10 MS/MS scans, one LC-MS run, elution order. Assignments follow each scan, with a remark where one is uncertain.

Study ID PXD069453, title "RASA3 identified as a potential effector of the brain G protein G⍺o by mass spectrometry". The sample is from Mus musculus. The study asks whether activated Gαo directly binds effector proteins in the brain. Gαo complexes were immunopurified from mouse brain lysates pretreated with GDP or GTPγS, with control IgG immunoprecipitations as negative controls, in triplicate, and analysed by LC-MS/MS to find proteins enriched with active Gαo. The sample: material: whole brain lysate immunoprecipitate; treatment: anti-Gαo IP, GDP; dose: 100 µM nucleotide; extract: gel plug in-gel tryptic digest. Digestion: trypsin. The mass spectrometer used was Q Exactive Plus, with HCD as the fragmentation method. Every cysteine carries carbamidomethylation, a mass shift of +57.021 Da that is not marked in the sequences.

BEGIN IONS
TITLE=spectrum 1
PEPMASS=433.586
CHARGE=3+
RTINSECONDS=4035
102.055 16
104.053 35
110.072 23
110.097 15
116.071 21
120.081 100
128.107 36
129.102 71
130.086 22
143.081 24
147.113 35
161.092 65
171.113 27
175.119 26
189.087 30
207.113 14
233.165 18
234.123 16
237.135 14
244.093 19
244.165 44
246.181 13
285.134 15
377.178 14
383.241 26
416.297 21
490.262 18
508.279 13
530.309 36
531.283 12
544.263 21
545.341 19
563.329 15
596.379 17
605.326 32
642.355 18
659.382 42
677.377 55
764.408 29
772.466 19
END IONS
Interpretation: (ac)-LKNELNELRK
Certainty: 85%
Could also be: another sequence or form, probability 15%
Modifications: acetylation on the N-terminus | Share of listed intensity explained: 30%
Marked peaks: 147.113 y1 +K; 416.297 y3 +LR; 545.341 y4 +E; 659.382 y5 +N; 772.466 y6 +L; 508.279 y8^2 +NE; 129.102 y1-18; 130.086 y1-17; 642.355 y5-17; 490.262 b8-17^2; 128.107 a1; 102.055 imm E

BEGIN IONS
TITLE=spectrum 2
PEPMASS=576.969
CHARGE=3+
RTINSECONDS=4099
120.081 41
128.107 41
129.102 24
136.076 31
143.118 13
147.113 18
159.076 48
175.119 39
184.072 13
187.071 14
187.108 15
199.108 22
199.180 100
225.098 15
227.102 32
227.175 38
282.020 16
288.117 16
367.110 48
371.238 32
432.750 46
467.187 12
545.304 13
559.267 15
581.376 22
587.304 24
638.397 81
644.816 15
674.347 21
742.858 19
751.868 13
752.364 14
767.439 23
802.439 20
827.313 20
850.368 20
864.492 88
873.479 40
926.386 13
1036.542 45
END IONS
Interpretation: LIDVN(deam)HYAKEEVAAR
Certainty: 99%
Could also be: none
Modifications: deamidation on N5 | Share of listed intensity explained: 38%
Marked peaks: 175.119 y1 +R; 545.304 y5; 674.347 y6 +E; 802.439 y7 +K; 873.479 y8 +A; 1036.542 y9 +Y; 587.304 y10^2 +H; 644.816 y11^2 +N(deam); 751.868 y13^2 +DV; 227.175 b2 +LI; 742.858 y13-18^2; 199.180 a2; 467.187 int DVN(deam)H; 136.076 imm Y; 752.364 y13^2 M+1

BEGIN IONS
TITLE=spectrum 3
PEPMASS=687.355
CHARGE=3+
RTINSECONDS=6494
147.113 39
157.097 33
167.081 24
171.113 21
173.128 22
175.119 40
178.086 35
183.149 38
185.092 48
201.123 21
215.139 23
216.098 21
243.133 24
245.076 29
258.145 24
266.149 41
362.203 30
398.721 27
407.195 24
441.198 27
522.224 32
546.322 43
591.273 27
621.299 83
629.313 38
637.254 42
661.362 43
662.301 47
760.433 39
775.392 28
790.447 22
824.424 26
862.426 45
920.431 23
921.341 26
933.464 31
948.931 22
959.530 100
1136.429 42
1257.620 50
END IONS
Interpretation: PSSSIQQMEIPLKPAYDR
Certainty: 60%
Could also be: another sequence or form, probability 40%
Marked peaks: 175.119 y1 +R; 621.299 y5; 959.530 y8 +PLK; 185.092 b2 +PS; 167.081 b2-18; 157.097 a2

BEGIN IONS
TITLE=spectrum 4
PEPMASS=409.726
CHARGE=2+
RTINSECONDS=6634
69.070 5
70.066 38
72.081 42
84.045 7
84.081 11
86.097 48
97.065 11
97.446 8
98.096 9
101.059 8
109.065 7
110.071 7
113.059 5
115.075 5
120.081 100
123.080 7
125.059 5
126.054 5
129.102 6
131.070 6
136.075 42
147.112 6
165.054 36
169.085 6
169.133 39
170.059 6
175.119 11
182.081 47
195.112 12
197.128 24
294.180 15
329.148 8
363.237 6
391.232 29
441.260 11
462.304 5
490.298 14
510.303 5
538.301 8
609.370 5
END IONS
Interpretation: VPPPVFY
Certainty: 95%
Could also be: none
Modifications: none | Share of listed intensity explained: 64% | Termini: one end was not made by the enzyme
Marked peaks: 182.081 y1 +Y; 329.148 y2 +F; 197.128 b2 +VP; 294.180 b3 +P; 391.232 b4 +P; 490.298 b5 +V; 169.133 a2; 363.237 a4; 462.304 a5; 195.112 int PP; 538.301 int PPPVF; 70.066 imm P; 72.081 imm V; 120.081 imm F; 136.075 imm Y

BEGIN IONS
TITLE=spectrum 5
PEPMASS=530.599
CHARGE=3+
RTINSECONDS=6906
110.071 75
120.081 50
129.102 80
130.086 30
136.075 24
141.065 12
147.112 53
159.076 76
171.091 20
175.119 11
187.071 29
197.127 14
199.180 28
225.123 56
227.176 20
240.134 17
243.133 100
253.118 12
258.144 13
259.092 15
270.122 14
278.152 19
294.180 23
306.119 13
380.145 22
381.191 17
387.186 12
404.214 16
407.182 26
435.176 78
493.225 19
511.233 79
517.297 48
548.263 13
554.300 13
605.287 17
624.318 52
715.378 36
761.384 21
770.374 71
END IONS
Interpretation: GEGLQEGVDWLQEK isolated at M+2
Certainty: 80%
Could also be: another sequence or form, probability 20%
Marked peaks: 147.112 y1 +K; 404.214 y3 +QE; 517.297 y4 +L; 187.071 b2 +GE; 770.374 b8; 129.102 y1-18; 130.086 y1-17; 258.144 y2-18; 387.186 y3-17; 159.076 a2

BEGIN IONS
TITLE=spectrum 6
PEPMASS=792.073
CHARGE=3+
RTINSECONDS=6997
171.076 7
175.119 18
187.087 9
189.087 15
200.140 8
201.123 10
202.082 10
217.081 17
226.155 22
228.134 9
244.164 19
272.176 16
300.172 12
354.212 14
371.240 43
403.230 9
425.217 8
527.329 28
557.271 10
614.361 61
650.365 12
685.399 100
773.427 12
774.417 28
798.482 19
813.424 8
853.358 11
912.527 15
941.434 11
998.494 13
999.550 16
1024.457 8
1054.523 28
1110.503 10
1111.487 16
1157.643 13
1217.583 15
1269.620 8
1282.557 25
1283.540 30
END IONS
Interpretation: SET(fo)SPKPWIYGTSNLASGVPVR
Certainty: 35%
Could also be: SETS(fo)PKPWIYGTSNLASGVPVR, probability 30%; SETSPK(fo)PWIYGTSNLASGVPVR, probability 25%; another sequence or form, probability 10%
Localization is not certain.
Marked peaks (best match): 175.119 y1 +R; 371.240 y3 +PV; 527.329 y5 +GV; 614.361 y6 +S; 685.399 y7 +A; 798.482 y8 +L; 912.527 y9 +N; 999.550 y10 +S; 217.081 b2 +SE; 941.434 b8; 1054.523 b9 +I; 1217.583 b10 +Y; 354.212 y3-17; 189.087 a2; 200.140 int NL-28; 202.082 int SN; 226.155 int PK; 228.134 int NL; 272.176 int WI-28; 300.172 int WI

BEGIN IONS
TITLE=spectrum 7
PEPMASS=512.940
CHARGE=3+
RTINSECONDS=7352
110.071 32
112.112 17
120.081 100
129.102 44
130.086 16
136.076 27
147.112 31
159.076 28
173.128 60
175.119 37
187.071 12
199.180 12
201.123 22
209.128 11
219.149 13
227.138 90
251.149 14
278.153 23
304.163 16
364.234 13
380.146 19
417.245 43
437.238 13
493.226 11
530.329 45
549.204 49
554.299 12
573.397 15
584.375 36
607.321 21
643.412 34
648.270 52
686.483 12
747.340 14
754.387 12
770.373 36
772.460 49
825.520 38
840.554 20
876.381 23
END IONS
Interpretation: (ac)-SGHDQVVELLLER
Certainty: 85%
Could also be: another sequence or form, probability 15%
Modifications: acetylation on the N-terminus | Share of listed intensity explained: 38%
Marked peaks: 175.119 y1 +R; 304.163 y2 +E; 417.245 y3 +L; 209.128 y3^2; 530.329 y4 +L; 643.412 y5 +L; 772.460 y6 +E; 187.071 b2 +(ac)-SG; 549.204 b5-18; 648.270 b6-18; 747.340 b7-18; 876.381 b8-18; 159.076 a2; 110.071 imm H

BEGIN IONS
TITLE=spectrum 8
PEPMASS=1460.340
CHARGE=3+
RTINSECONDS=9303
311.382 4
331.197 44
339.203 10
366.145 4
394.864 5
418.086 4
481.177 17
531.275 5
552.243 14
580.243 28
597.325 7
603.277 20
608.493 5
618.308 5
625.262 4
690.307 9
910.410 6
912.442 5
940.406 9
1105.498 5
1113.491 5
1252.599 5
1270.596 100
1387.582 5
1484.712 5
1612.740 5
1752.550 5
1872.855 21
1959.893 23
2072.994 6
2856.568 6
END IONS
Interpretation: FAM(ox)DVPVSELAETDENSDPQIISPYENVPSSSFFSAEPSK isolated at M+2
Certainty: 85%
Could also be: another sequence or form, probability 15%
Modifications: oxidation on M3 | Share of listed intensity explained: 77%
Marked peaks: 331.197 y3 +PSK; 531.275 y5 +AE; 618.308 y6 +S; 912.442 y8 +FF; 1270.596 y12; 1612.740 y15 +ENV; 1872.855 y17 +PY; 1959.893 y18 +S; 2072.994 y19 +I; 366.145 b3 +FAM(ox); 481.177 b4 +D; 580.243 b5 +V; 1252.599 y12-18; 339.203 int PQI; 597.325 int PVSELA; 603.277 int PYENV

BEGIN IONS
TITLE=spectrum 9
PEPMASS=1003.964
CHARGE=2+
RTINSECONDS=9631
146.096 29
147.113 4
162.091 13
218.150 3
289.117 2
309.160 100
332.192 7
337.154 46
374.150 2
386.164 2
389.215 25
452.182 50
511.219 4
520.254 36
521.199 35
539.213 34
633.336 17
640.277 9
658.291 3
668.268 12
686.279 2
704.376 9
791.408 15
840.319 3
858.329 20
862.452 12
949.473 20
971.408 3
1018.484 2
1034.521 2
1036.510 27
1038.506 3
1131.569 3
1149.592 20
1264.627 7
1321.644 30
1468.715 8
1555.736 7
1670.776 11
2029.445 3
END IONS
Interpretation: (+26)-YFDSFGDLSSASAIMGNAK
Certainty: 85%
Could also be: another sequence or form, probability 15%
Modifications: an acetaldehyde adduct on the N-terminus | Share of listed intensity explained: 92%
Marked peaks: 147.113 y1 +K; 218.150 y2 +A; 332.192 y3 +N; 389.215 y4 +G; 520.254 y5 +M; 633.336 y6 +I; 704.376 y7 +A; 791.408 y8 +S; 862.452 y9 +A; 949.473 y10 +S; 1036.510 y11 +S; 1149.592 y12 +L; 1264.627 y13 +D; 1321.644 y14 +G; 1468.715 y15 +F; 1555.736 y16 +S; 1670.776 y17 +D; 337.154 b2 +(+26)-YF; 452.182 b3 +D; 539.213 b4 +S; 686.279 b5 +F; 858.329 b7 +GD; 971.408 b8 +L; 1018.484 y11-18; 1131.569 y12-18; 521.199 b4-18; 668.268 b5-18; 840.319 b7-18; 162.091 a1; 309.160 a2; 511.219 a4; 658.291 a5; 374.150 int MGNA

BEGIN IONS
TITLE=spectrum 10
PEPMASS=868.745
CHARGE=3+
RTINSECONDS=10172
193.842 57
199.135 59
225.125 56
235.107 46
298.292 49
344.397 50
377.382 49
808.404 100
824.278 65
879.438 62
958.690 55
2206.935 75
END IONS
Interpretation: no reliable match